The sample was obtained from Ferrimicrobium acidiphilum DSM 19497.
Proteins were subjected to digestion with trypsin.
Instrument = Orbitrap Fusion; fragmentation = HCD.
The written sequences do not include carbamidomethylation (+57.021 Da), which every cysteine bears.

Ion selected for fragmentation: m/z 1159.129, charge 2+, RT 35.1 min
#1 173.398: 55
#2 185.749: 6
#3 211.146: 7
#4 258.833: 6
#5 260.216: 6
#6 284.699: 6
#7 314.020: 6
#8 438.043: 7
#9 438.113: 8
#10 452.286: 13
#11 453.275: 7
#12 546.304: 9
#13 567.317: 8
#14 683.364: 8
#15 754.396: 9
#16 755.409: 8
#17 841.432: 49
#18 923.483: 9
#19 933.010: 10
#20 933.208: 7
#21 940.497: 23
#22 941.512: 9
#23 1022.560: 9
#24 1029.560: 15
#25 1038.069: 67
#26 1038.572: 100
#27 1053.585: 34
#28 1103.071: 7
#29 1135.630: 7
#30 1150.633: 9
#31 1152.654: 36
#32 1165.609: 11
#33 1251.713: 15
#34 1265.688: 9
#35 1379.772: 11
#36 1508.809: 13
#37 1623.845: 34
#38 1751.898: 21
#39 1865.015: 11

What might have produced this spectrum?
IEPLLQDEQVVLVSAHGNSLR
P(correct): 0.99

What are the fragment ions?
internal PL 211.146
internal PLLQ 452.286
b4+ 453.275
y5+ 546.304
internal PLLQD 567.317
y6+ 683.364
y7+ 754.396
y8+ 841.432
y9-NH3+ 923.483
y17++ 933.010
y9+ 940.497
y19-NH3++ 1029.560
y19++ 1038.069
y19++ iso1 1038.572
y10+ 1053.585
y11-NH3+ 1135.630
p-NH3++ 1150.633
y11+ 1152.654
b10+ 1165.609
y12+ 1251.713
y13+ 1379.772
y14+ 1508.809
y15+ 1623.845
y16+ 1751.898
y17+ 1865.015

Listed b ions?
b4 and b10.